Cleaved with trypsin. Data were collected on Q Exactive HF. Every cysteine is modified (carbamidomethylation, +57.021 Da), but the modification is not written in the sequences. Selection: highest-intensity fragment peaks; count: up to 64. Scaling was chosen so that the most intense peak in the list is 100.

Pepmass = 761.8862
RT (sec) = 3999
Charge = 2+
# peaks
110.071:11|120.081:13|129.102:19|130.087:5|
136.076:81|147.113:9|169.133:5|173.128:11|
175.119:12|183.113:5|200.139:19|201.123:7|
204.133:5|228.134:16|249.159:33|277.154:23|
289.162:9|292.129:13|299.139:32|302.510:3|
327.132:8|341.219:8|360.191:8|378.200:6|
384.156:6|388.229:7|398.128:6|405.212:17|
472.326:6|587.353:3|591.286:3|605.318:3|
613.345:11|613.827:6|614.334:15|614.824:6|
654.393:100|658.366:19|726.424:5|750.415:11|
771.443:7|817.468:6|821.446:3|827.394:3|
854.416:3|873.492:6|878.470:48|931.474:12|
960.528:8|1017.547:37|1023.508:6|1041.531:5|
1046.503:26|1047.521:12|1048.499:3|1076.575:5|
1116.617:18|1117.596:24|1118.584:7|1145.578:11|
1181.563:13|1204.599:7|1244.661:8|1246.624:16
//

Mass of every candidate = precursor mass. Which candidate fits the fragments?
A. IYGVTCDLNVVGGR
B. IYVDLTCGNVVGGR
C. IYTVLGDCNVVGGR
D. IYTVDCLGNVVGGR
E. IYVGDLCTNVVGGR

Choice D, IYTVDCLGNVVGGR. How many b and y ions match? 5 for A, 6 for B, 8 for C, 11 for D and 5 for E.

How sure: almost certain, 99%
Fragment matches: 136.076: immonium Y, 249.159: a2, 1046.503: y10, 277.154: b2, 658.366: y7, 1246.624: y12, 175.119: y1, 931.474: y9, 1145.578: y11, 289.162: y3, 360.191: b3-H2O, 771.443: y8, 388.229: y4, 378.200: b3